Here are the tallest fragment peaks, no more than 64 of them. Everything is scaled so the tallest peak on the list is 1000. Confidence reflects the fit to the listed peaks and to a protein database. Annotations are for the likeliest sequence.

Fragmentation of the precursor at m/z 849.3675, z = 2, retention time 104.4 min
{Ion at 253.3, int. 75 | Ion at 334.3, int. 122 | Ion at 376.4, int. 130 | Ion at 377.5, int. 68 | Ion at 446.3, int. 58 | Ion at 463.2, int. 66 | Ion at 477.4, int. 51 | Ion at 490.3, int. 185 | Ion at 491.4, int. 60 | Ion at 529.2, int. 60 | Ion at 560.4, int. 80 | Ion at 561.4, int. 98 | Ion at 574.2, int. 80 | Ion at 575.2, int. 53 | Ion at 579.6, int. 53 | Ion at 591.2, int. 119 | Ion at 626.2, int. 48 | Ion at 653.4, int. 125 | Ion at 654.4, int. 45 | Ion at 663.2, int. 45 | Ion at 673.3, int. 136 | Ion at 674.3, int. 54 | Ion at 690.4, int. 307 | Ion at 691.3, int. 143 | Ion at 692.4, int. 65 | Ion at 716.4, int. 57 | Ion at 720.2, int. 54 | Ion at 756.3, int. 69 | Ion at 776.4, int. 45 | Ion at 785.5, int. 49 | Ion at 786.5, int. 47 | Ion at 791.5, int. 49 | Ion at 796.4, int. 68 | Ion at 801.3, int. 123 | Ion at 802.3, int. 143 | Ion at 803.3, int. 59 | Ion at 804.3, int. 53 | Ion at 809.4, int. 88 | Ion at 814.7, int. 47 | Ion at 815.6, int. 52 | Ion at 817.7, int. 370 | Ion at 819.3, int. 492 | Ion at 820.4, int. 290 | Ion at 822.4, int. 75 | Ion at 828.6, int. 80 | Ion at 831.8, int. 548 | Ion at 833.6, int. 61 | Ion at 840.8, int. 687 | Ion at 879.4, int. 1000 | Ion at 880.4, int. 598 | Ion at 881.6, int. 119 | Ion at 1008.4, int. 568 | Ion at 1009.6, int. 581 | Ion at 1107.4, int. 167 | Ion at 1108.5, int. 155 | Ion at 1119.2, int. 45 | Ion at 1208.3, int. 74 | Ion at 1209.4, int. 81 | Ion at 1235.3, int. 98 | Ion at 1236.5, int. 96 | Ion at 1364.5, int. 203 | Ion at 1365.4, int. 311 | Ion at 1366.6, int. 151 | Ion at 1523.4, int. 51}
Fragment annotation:
490.3  y3 +WER
653.4  y4 +Y
879.4  y6 +PE
1008.4  y7 +E
1107.4  y8 +V
1235.3  y9 +Q
1364.5  y10 +E
756.3  y11²⁺ +M(+15.99)
334.3  b2 +WM(+15.99)
463.2  b3 +E
591.2  b4 +Q
690.4  b5 +V
819.3  b6 +E
1208.3  b9 +PEY
1523.4  b11 +WE
574.2  b4-NH3
673.3  b5-NH3
801.3  b6-H2O
802.3  b6-NH3
840.8  p-H2O²⁺
491.4  y3 iso1
654.4  y4 iso1
674.3  b5-NH3 iso1
691.3  b5 iso1
803.3  b6-NH3 iso1
820.4  b6 iso1
880.4  y6 iso1
1236.5  y9 iso1
Shortlist:
1. WM(+15.99)EQVEPEYWER	99%
Modifications: oxidation on M2 | Elemental formula: C77H104N18O24S | Calculated monoisotopic mass: 1696.7192 Da | Explained intensity: 60% | Bonds covered: 9 of 11 | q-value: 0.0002 | Measured neutral mass: 1696.720 Da | Residues whose order the peaks leave open: P7-E8, W10-E11

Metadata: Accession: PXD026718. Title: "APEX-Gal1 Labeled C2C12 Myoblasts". The analysed material came from Mus musculus. Conditions of this sample: strain: C2C12; material: myoblast cells; treatment: APEX-galectin-1 proximity labeling; extract: streptavidin enrichment of biotinylated proteins. Cleaved with trypsin. The mass spectrometer used was Orbitrap Fusion, with CID as the fragmentation method. Fragment m/z values are accurate only to about 0.5.